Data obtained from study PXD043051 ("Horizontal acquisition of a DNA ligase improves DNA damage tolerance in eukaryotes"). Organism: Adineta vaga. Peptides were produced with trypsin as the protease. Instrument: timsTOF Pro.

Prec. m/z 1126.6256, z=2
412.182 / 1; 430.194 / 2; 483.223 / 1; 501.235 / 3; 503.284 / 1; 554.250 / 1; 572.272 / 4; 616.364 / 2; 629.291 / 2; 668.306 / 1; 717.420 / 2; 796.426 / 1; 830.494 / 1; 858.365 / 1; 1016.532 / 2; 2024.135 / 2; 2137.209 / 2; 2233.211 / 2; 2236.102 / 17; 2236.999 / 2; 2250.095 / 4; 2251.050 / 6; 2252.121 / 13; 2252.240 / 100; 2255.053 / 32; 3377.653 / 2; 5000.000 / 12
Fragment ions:
796.426	b7
1016.532	y9
2024.135	y18
2137.209	y19
2252.240	parent
Best candidate: DLKPENVLLTLPDTNETLVK - 0.60; or anything else - 0.40
Measured neutral mass: 2251.237 Da